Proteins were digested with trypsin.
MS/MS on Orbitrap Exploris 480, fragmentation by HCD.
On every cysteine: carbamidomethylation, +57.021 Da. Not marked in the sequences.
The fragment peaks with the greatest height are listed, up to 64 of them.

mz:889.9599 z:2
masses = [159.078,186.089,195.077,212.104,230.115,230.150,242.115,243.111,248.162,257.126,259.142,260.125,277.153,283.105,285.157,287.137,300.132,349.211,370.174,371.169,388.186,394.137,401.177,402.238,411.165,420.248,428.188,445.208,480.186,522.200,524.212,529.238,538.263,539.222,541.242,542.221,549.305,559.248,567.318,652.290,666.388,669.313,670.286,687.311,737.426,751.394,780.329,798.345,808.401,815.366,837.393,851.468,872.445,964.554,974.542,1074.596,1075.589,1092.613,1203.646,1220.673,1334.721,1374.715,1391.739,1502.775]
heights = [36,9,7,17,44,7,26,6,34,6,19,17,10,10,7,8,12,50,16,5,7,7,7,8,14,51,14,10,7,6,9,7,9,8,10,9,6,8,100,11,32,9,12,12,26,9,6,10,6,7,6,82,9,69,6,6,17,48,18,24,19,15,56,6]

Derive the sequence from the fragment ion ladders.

The precursor, m/z 889.9599 with charge state 2+, has neutral mass 1777.905 Da.

Here is the y series, read from the C-terminus and starting from water plus a proton (19.018):
y2 248.162: +229.144 = maybe K + T; order not shown
y3 349.211: +101.049 = T
y4 420.248: +71.037 = A
y5 567.318: +147.070 = F
y6 666.388: +99.070 = V
y7 737.426: +71.038 = A
y8 851.468: +114.042 = N
y9 964.554: +113.086 = L/I
y10 1092.613: +128.059 = Q
y11 1220.673: +128.060 = Q
y12 1334.721: +114.048 = N
y13 1391.739: +57.018 = G
The whole peptide (MH+) lies 387.17 above the last y ion, matching an unread stretch

b series read N-terminus first; origin at a proton (1.007):
b2 159.078: +158.071 = maybe A + S, or G + T; order not shown
b3 260.125: +101.047 = T
b4 388.186: +128.061 = Q
b5 445.208: +57.022 = G
b6 559.248: +114.040 = N
b7 687.311: +128.063 = Q
b8 815.366: +128.055 = Q

The steps fix {158.071}TQGNQQLNAVFAT{229.144}, where a mass stands for residues that they leave open. L stands for leucine or isoleucine, which have the same mass.

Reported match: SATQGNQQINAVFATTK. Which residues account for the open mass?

- SA: calculated 158.069, observed 158.071
- TK: calculated 229.143, observed 229.144
Total: 1777.896 Da calculated, 1777.905 Da from the precursor.

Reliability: confident, 99%
Fragment matches: {"b2": 159.08, "int QG": 186.09, "int TQ-18": 212.10, "int TQ": 230.12, "y2-18": 230.15, "b3-18": 242.12, "int NQ": 243.11, "y2": 248.16, "int QQ": 257.13, "b3": 260.13, "int NAV": 285.16, "int TQG": 287.14, "int QGN": 300.13, "y3": 349.21, "b4-18": 370.17, "int NQQ": 371.17, "b4": 388.19, "y4-18": 402.24, "y4": 420.25, "b5": 445.21, "b6-18": 541.24, "b6-17": 542.22, "y5-18": 549.31, "b6": 559.25, "y5": 567.32, "y6": 666.39, "b7-17": 670.29, "b7": 687.31, "y7": 737.43, "y14-18(2+)": 751.39, "b8-17": 798.35, "b8": 815.37, "y8": 851.47, "y9": 964.55, "y10-18": 1074.60, "y10-17": 1075.59, "y10": 1092.61, "y11-17": 1203.65, "y11": 1220.67, "y12": 1334.72, "y13-17": 1374.72, "y13": 1391.74, "y14-17": 1502.78}